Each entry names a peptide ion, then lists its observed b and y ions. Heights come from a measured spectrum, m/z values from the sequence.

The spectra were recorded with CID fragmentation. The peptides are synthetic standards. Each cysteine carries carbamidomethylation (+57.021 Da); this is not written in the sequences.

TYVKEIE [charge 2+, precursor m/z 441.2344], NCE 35
148.060 ; intensité 60 (y1+)
265.118 ; intensité 380 (b2+)
364.187 ; intensité 50 (b3+)
367.708 ; intensité 20 (b6++)
390.187 ; intensité 20 (y3+)
518.282 ; intensité 130 (y4+)
617.350 ; intensité 999 (y5+)
621.324 ; intensité 20 (b5+)
734.408 ; intensité 160 (b6+)
780.414 ; intensité 20 (y6+)

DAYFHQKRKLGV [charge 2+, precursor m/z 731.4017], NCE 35
350.135 ; intensité 60 (b3+)
416.287 ; intensité 60 (y4+)
483.304 ; intensité 130 (y8++)
497.203 ; intensité 20 (b4+)
523.762 ; intensité 20 (b8++)
556.838 ; intensité 160 (y9++)
572.388 ; intensité 180 (y5+)
587.809 ; intensité 230 (b9++)
634.262 ; intensité 90 (b5+)
638.370 ; intensité 210 (y10++)
644.352 ; intensité 350 (b10++)
672.862 ; intensité 210 (b11++)
673.888 ; intensité 999 (y11++)
700.483 ; intensité 220 (y6+)
762.321 ; intensité 90 (b6+)
828.541 ; intensité 270 (y7+)
890.416 ; intensité 50 (b7+)
965.600 ; intensité 240 (y8+)
1046.517 ; intensité 60 (b8+)
1112.669 ; intensité 70 (y9+)
1174.612 ; intensité 10 (b9+)

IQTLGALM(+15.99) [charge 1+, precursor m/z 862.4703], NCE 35
279.137 ; intensité 118 (y2+)
343.198 ; intensité 107 (b3+)
350.174 ; intensité 43 (y3+)
407.196 ; intensité 333 (y4+)
456.282 ; intensité 290 (b4+)
513.303 ; intensité 64 (b5+)
520.280 ; intensité 408 (y5+)
584.340 ; intensité 451 (b6+)
621.328 ; intensité 902 (y6+)
697.424 ; intensité 999 (b7+)
749.386 ; intensité 43 (y7+)

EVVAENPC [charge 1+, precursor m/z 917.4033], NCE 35
276.101 ; intensité 160 (y2+)
390.144 ; intensité 200 (y3+)
399.224 ; intensité 10 (b4+)
519.187 ; intensité 30 (y4+)
528.266 ; intensité 70 (b5+)
590.224 ; intensité 240 (y5+)
642.309 ; intensité 999 (b6+)
689.292 ; intensité 150 (y6+)
739.362 ; intensité 100 (b7+)

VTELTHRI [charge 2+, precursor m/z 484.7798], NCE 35
201.123 ; intensité 115 (b2+)
263.658 ; intensité 19 (y4++)
288.203 ; intensité 135 (y2+)
320.200 ; intensité 38 (y5++)
330.166 ; intensité 96 (b3+)
384.722 ; intensité 365 (y6++)
419.233 ; intensité 999 (b7++)
425.262 ; intensité 327 (y3+)
435.246 ; intensité 884 (y7++)
443.250 ; intensité 77 (b4+)
526.310 ; intensité 653 (y4+)
639.394 ; intensité 365 (y5+)
681.357 ; intensité 38 (b6+)
768.436 ; intensité 423 (y6+)
869.484 ; intensité 38 (y7+)

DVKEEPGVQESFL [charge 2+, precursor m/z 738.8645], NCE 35
279.170 ; intensité 50 (y2+)
343.198 ; intensité 20 (b3+)
366.202 ; intensité 20 (y3+)
472.240 ; intensité 50 (b4+)
495.245 ; intensité 50 (y4+)
556.267 ; intensité 20 (b10++)
599.783 ; intensité 30 (b11++)
601.283 ; intensité 729 (b5+)
623.304 ; intensité 410 (y5+)
631.817 ; intensité 140 (y11++)
673.317 ; intensité 450 (b12++)
681.351 ; intensité 70 (y12++)
698.336 ; intensité 40 (b6+)
722.372 ; intensité 10 (y6+)
755.357 ; intensité 10 (b7+)
779.393 ; intensité 10 (y7+)
854.425 ; intensité 519 (b8+)
876.446 ; intensité 999 (y8+)
982.484 ; intensité 150 (b9+)
1005.489 ; intensité 60 (y9+)
1111.527 ; intensité 90 (b10+)
1134.531 ; intensité 80 (y10+)
1198.559 ; intensité 90 (b11+)
1262.626 ; intensité 40 (y11+)